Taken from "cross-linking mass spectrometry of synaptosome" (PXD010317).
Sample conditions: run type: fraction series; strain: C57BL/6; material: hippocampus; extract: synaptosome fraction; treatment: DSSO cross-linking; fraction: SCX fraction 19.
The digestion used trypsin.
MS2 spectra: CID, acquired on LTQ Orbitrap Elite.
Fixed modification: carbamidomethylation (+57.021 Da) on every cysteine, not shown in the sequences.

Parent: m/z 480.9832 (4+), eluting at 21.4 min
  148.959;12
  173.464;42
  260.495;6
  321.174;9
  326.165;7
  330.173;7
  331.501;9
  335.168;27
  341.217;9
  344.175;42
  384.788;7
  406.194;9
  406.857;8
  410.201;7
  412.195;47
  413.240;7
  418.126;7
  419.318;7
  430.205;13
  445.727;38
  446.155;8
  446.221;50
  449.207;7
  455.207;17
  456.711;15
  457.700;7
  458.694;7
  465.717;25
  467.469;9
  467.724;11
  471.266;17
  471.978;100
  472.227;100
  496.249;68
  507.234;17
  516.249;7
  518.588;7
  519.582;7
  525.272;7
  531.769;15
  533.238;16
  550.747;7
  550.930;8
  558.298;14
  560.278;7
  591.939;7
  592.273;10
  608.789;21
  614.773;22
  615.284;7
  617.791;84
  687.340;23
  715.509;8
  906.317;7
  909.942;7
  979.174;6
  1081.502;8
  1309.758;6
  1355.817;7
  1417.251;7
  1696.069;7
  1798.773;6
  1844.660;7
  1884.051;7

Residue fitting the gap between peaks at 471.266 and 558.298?
Gap of 87.032 observed, consistent with residue mass 87.032 for serine (S).

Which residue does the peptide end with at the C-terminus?
Arginine (R).

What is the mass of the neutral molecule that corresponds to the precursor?
Computed: 1919.904 Da. Method: (m/z − 1.00728) × 4.

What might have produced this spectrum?
NRVTSEN(+0.98)GATASGRQESR [secure, 99%]

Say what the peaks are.
335.17 [b6-18^2] | 344.18 [b6^2] | 410.20 [y7^2] | 412.20 [y12^3] | 430.21 [b8^2] | 445.73 [y8^2] | 455.21 [y13^3] | 456.71 [b9-18^2] | 465.72 [b9^2] | 471.27 [b4] | 496.25 [y9^2] | 507.23 [b10-18^2] | 516.25 [b10^2] | 531.77 [y10^2] | 550.93 [y16^3] | 558.30 [b5] | 560.28 [y11^2] | 608.79 [y12-18^2] | 614.77 [b13-18^2] | 617.79 [y12^2] | 687.34 [b6]